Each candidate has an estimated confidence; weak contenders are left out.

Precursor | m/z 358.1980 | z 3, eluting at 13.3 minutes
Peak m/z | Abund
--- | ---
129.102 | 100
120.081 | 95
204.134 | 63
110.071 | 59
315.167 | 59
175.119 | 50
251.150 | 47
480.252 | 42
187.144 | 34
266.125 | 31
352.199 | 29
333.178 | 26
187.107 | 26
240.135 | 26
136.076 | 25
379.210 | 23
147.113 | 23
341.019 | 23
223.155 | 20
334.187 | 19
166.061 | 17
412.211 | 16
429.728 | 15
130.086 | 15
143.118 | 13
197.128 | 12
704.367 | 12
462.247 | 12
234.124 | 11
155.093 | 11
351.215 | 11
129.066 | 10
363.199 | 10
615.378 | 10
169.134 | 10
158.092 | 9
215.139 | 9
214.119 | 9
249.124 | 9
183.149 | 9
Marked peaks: 147.113 y1 | 333.178 y2 | 429.728 y6++ | 215.139 b2 | 352.199 b3 | 129.102 y1-H2O | 130.086 y1-NH3 | 315.167 y2-H2O | 704.367 y5-NH3 | 197.128 b2-H2O | 334.187 b3-H2O | 462.247 b4-H2O | 187.144 a2 | 223.155 int(LH-CO) | 251.150 int(LH) | 266.125 int(HQ) | 379.210 int(LHQ) | 110.071 imm H | 120.081 imm F
Possible identities:
- TLHQIFE[Carbamidomethyl]K - likely, 75%

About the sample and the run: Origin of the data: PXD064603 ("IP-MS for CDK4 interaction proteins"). The sample was sourced from Homo sapiens. Conditions of this sample: strain: HEK-293T; material: cells; genotype: Flag-CDK4 overexpression; treatment: anti-Flag immunoprecipitation; time: 48 h after transfection; extract: Flag M2-agarose pull-down, SDS-PAGE. Digestion enzyme: trypsin. The instrument was Orbitrap Fusion Lumos, and the fragmentation method was HCD.